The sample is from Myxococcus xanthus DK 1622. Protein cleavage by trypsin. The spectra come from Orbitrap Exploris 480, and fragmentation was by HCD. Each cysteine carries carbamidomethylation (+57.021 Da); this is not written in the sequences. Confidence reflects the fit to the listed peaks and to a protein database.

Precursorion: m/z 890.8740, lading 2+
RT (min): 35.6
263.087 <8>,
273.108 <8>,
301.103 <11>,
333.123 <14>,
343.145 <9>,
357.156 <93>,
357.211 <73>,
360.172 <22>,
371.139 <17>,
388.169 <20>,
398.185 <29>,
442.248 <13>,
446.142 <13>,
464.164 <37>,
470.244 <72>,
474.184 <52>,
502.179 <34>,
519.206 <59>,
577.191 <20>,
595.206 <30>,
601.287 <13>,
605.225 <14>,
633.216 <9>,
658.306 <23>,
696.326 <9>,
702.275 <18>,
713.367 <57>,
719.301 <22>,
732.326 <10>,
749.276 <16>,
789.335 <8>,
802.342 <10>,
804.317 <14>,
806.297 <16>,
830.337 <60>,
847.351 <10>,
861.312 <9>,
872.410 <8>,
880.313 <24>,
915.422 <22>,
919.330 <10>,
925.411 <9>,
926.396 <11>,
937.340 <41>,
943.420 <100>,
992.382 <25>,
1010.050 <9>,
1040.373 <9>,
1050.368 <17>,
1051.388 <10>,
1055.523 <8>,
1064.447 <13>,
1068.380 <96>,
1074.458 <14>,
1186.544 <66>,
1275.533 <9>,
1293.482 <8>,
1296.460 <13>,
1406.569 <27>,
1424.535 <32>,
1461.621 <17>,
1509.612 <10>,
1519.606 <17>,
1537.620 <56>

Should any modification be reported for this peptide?
Negative.

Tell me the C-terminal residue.
Glutamine, symbol Q.

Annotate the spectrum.
357.21 y3, 713.37 y6, 1186.54 y11, 263.09 b2, 464.16 b5, 595.21 b6, 749.28 b8, 880.31 b9, 937.34 b10, 1068.38 b11, 1296.46 b13, 1424.54 b14, 1537.62 b15, 696.33 y6-NH3, 577.19 b6-H2O, 919.33 b10-H2O, 1050.37 b11-H2O, 1519.61 b15-H2O, 333.12 MSGG internal, 343.15 GGMP internal, 470.24 PMQL internal, 474.18 PGMGM internal

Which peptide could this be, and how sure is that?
{"MMSGGMPGMGMPMQLPQ": "99%"}

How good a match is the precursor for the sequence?
From the calculated m/z, 890.8727, an error of +1.4 ppm follows.